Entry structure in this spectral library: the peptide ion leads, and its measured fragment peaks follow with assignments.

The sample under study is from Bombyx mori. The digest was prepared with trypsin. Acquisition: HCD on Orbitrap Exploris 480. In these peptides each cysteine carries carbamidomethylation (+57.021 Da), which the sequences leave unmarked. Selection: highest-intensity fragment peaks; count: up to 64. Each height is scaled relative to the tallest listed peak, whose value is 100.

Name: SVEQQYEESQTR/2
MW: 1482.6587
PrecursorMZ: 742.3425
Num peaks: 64
158.09 6 y1-17
159.11 100 a2
175.12 37 y1
187.11 54 b2
198.13 5
212.11 7
223.07 4
226.12 5
229.12 5 int(VE)
239.12 6
240.10 48 int(EQ-18)
257.13 12 int(QQ)
257.16 9
258.11 24 int(EQ)
274.19 27
276.17 12 y2
293.12 5
316.15 15 b3
333.18 7
340.16 5
341.15 5
351.13 11
368.16 21 int(EQQ-18)
369.15 7
386.17 6 int(EQQ)
403.17 4
404.16 4
404.23 10 y3
444.21 9 b4
451.19 6
469.18 9
491.26 39 y4
511.74 7 y8-18^2
572.27 5 b5
575.76 11 y9-18^2
602.30 7 y5-18
613.34 4
620.30 46 y5
678.36 4
696.38 5
714.38 5
724.37 9
725.37 9
731.34 10 y6-18
733.86 4
734.36 5
749.35 59 y6
757.42 8
894.42 5
895.40 4
912.41 95 y7
986.54 4
1022.47 7 y8-18
1023.45 19 y8-17
1040.47 56 y8
1134.50 4
1151.51 13 y9-17
1168.53 23 y9
1170.56 6
1262.56 5
1279.57 6 y10-18
1280.58 6 y10-18 isotope
1297.58 22 y10
1299.60 6
P(correct): 0.99